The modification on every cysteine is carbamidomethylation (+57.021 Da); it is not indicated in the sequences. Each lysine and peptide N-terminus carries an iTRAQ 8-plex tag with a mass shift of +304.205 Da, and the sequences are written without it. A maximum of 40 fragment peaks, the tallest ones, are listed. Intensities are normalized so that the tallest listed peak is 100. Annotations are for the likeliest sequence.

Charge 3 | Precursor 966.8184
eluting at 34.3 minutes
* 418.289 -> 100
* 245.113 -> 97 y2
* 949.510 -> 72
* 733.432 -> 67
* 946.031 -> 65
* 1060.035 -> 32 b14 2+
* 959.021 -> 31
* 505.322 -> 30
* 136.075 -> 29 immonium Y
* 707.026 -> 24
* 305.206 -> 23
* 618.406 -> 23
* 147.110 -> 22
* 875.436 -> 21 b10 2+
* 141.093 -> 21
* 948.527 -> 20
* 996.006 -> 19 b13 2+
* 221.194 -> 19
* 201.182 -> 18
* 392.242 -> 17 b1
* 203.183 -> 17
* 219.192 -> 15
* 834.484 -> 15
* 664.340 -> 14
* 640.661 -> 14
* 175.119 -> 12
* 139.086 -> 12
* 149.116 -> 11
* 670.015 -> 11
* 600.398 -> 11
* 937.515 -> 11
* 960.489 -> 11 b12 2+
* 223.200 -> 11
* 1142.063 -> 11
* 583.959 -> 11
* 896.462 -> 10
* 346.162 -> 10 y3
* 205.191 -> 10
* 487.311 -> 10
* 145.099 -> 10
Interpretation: SPHDKECTADLGAQYISATPE
Probability: 90%
Mods: only the fixed ones
Calculated monoisotopic mass: 2897.4327 Da
Share of listed intensity explained: 24%
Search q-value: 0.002
Protein: Putative renalase isoform X2 (C7M84_020835, A0A423SB07)
Position in protein: 6-26
Taxon: Penaeus vannamei
Cleavage: one end was not made by the enzyme
Residues whose order the peaks leave open: P2-D10, L11-G12, Y15-A18, P20-E21

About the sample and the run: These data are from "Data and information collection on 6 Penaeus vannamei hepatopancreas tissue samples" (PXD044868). The sample derives from Penaeus vannamei. Proteolytic enzyme: trypsin. The spectra were recorded on Q Exactive HF.